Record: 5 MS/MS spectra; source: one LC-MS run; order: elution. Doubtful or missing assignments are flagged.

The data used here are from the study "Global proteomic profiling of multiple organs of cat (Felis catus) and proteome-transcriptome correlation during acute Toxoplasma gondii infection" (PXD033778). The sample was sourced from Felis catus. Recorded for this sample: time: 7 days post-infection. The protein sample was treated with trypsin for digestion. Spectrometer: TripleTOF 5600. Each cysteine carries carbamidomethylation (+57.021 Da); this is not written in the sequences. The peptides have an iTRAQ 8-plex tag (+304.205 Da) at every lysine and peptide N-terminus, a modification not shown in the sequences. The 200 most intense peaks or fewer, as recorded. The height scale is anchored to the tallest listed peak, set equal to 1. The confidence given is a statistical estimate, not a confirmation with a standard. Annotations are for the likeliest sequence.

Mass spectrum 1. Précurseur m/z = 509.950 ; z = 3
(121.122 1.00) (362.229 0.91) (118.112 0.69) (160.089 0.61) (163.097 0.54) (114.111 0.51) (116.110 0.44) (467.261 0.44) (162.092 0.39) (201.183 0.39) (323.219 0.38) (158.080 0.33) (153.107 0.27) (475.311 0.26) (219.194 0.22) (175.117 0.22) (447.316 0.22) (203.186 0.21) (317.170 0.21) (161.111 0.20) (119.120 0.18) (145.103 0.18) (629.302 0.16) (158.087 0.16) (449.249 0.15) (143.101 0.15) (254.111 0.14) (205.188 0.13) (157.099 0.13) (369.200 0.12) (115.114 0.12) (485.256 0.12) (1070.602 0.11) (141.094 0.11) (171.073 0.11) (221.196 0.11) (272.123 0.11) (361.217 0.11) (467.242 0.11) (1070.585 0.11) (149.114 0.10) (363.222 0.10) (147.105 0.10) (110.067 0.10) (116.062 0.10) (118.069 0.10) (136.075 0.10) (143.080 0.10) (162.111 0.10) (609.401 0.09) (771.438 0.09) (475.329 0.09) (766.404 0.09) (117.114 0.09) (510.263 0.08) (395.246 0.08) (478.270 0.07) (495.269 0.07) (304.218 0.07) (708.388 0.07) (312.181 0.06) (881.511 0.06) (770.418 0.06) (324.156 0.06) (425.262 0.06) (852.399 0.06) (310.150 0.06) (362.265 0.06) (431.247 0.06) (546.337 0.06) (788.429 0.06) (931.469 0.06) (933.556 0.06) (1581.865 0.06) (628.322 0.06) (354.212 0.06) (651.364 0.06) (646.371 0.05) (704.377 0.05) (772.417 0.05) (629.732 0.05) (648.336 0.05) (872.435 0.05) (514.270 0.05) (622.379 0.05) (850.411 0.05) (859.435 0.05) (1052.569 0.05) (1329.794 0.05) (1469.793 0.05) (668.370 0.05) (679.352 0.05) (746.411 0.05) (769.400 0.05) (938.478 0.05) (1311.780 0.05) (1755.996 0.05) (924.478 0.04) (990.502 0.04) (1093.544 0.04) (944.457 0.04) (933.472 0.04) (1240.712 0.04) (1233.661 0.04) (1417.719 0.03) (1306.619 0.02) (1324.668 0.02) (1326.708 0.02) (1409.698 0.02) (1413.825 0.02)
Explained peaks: no assignments
Leading candidate: no peptide assigned

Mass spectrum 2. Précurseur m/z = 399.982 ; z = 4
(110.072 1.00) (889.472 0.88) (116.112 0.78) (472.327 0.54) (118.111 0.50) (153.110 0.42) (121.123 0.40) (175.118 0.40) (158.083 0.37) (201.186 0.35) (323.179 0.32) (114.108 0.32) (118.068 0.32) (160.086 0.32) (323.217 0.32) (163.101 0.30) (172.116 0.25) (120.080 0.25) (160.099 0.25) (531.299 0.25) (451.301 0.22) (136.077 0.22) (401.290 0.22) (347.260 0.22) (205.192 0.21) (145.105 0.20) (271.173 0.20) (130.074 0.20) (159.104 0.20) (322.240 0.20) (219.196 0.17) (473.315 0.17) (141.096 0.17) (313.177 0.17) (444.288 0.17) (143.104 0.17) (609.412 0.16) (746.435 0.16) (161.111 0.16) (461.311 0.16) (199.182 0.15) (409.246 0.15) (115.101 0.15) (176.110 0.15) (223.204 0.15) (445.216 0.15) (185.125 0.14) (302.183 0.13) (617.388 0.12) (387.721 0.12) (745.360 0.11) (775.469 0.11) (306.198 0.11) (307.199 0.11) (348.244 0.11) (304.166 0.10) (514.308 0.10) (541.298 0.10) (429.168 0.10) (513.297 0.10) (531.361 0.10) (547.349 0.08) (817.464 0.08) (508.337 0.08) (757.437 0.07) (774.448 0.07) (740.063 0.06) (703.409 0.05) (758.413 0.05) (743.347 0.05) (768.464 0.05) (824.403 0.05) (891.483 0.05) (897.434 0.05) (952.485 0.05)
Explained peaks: 175.118 is y1 | 472.327 is y4 | 461.311 is b1 | 774.448 is b4 | 387.721 is b4²⁺ | 889.472 is b5 | 271.173 is y2-NH3 | 110.072 is immonium H | 114.108 is tag reporter | 116.112 is tag reporter | 118.111 is tag reporter
Leading candidate: RSPEDVHALLR [doubtful]

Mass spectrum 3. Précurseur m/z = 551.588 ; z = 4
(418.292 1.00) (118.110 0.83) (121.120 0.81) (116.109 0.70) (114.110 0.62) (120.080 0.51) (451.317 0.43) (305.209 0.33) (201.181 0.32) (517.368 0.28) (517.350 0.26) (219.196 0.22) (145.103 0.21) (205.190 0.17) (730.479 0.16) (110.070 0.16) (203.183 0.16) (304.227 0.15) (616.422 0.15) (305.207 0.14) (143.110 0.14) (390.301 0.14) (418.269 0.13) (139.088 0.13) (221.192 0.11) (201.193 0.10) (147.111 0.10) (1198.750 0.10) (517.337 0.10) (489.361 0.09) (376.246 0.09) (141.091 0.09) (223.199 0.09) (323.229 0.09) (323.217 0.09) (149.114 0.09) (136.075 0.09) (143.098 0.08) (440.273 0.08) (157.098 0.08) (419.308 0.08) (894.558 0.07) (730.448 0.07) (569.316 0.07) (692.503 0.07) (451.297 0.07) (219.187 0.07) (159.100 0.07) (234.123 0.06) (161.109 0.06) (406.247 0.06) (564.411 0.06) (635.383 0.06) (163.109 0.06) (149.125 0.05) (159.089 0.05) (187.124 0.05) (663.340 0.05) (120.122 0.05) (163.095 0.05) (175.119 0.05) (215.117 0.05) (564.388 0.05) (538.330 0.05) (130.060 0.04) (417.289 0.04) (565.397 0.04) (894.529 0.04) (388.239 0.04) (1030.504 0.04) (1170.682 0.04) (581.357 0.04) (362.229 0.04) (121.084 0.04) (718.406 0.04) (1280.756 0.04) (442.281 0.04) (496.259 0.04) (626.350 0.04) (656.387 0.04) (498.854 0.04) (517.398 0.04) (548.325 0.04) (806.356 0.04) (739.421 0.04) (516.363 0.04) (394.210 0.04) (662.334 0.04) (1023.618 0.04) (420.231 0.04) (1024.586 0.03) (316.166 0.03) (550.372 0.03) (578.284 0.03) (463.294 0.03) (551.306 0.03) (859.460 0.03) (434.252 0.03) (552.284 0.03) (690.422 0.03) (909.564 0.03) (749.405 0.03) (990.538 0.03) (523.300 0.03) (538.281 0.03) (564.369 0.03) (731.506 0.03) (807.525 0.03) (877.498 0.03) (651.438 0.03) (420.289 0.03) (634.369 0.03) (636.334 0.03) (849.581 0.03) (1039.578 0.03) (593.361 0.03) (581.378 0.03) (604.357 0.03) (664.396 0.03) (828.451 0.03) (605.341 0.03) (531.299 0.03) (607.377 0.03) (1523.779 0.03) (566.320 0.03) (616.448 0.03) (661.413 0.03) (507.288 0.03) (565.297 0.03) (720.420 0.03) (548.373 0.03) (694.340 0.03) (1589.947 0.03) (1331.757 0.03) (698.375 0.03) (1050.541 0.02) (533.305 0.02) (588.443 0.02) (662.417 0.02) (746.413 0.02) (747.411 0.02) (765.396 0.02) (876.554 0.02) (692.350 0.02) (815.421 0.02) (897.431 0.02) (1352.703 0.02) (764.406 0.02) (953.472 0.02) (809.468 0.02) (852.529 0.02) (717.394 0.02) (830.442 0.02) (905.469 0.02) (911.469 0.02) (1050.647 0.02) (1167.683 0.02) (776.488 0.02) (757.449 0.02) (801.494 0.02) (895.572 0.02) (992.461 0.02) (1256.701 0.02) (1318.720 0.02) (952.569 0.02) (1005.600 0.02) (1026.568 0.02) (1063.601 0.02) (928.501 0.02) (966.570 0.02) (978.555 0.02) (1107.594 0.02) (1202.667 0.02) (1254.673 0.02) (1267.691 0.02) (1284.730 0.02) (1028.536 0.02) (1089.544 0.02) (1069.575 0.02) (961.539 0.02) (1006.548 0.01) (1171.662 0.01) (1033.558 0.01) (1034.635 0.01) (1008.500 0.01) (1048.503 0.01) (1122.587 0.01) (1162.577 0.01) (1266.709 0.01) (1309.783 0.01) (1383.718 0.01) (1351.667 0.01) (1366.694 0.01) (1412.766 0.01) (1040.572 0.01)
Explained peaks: no assignments
Leading candidate: unknown

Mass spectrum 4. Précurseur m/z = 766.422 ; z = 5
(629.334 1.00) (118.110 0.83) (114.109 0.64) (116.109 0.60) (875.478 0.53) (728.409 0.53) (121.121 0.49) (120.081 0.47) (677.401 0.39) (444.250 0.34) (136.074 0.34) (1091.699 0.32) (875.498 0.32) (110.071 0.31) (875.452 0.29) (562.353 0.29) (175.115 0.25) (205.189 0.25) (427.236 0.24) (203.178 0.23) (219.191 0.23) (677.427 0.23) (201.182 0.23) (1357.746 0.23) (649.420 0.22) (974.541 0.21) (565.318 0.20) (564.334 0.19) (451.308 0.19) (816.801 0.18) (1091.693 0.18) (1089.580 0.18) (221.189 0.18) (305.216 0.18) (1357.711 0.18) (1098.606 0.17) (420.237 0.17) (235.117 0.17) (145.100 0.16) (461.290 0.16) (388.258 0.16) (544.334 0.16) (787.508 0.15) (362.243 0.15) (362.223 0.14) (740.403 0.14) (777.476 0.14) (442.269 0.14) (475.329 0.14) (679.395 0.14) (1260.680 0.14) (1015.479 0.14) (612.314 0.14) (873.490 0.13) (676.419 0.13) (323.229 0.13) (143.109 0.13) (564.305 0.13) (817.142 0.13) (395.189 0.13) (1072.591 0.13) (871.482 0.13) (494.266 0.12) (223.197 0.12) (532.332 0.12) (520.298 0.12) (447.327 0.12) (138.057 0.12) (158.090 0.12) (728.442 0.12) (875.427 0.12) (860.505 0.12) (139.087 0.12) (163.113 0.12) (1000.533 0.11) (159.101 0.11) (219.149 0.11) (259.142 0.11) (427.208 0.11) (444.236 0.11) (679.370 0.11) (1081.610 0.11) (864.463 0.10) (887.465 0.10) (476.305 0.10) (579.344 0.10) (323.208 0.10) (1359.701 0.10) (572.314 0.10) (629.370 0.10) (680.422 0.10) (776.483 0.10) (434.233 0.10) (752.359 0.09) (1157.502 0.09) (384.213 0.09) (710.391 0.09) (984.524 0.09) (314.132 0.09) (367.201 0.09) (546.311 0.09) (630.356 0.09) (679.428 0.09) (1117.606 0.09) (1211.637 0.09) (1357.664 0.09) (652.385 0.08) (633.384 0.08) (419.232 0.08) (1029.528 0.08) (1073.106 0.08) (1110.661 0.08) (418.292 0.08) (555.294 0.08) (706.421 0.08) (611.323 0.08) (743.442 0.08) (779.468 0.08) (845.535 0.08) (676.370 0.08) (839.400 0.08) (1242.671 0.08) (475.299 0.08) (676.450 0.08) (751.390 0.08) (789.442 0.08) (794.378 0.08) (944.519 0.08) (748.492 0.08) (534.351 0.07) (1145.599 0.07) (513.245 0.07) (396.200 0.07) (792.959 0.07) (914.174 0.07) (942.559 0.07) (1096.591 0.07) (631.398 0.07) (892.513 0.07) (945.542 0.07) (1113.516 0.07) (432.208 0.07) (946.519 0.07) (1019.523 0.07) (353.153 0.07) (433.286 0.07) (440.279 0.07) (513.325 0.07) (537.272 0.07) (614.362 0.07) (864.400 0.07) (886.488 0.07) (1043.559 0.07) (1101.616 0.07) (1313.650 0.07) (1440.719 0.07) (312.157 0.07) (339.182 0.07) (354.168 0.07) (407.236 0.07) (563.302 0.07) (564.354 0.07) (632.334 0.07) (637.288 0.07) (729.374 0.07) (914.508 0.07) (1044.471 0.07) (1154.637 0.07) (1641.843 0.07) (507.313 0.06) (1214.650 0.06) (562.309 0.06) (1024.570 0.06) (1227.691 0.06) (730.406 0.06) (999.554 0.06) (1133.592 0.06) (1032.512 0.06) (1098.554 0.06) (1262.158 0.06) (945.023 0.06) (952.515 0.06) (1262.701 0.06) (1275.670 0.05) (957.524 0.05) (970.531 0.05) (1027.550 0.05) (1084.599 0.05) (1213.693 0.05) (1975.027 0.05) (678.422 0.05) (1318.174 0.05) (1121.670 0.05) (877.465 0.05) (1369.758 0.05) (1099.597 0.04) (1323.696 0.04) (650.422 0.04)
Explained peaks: 444.250 is y4 | 572.314 is y5 | 629.334 is y6 | 728.409 is y7 | 875.478 is y8 | 974.541 is y9 | 1089.580 is y27³⁺ | 562.353 is b3 | 1091.699 is b5 | 743.442 is b9²⁺ | 816.801 is b18³⁺ | 914.174 is b20³⁺ | 158.090 is y1-NH3 | 259.142 is y2-NH3 | 427.236 is y4-NH3 | 555.294 is y5-NH3 | 611.323 is y6-H2O | 612.314 is y6-NH3 | 710.391 is y7-H2O | 957.524 is y9-NH3 | 544.334 is b3-H2O | 447.327 is a2 | 534.351 is a3 | 314.132 is internal-TPD | 395.189 is internal-PPEA | 136.074 is immonium Y | 114.109 is tag reporter | 116.109 is tag reporter | 118.110 is tag reporter | 121.121 is tag reporter | 817.142 is b18³⁺ iso1 | 914.508 is b20³⁺ iso1
Leading candidate: GLSPKPPEAVLPRPSTPDYENVFVGQPATR [fairly confident]
Matched intensity: 32%

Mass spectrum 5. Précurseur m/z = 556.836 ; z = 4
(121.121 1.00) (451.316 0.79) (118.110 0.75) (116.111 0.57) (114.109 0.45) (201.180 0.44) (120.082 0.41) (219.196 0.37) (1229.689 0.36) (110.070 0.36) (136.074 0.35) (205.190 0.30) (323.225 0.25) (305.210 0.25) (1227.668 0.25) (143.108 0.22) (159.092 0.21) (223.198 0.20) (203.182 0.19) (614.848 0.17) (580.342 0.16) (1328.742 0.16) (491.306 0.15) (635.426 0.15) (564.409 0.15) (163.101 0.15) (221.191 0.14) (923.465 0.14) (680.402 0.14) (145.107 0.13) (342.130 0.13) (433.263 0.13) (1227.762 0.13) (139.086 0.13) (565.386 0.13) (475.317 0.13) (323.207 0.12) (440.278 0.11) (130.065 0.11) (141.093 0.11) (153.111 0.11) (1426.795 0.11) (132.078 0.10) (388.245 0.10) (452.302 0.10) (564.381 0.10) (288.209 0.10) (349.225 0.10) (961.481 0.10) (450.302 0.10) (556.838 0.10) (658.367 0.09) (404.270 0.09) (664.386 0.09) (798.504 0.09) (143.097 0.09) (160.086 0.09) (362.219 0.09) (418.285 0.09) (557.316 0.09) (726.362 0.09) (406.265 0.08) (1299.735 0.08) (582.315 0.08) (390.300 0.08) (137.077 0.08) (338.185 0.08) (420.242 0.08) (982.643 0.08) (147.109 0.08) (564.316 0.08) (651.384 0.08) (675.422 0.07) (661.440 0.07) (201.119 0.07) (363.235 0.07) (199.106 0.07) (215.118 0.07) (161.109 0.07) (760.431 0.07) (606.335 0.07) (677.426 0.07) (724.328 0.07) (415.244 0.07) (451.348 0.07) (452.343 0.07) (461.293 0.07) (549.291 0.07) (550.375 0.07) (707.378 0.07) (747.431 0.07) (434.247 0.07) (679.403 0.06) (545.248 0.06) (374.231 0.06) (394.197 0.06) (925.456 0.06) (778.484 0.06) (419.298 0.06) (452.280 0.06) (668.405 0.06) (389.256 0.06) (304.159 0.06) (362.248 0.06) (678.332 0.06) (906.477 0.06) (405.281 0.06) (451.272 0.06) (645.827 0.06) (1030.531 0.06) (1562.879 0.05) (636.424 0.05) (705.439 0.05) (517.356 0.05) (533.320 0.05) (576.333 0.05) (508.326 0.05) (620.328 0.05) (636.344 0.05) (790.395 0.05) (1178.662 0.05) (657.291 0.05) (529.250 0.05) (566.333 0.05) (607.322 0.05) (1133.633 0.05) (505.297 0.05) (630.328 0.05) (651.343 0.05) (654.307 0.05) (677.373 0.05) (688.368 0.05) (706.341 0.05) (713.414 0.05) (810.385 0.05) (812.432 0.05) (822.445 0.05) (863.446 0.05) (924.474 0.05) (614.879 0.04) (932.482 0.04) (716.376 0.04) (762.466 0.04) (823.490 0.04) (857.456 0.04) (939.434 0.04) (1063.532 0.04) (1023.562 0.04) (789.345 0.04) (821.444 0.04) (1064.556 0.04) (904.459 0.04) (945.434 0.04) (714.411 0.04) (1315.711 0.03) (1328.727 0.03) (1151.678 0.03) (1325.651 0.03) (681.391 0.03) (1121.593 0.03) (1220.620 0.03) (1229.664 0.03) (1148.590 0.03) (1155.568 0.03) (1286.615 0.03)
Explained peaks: no assignments
Leading candidate: no confident match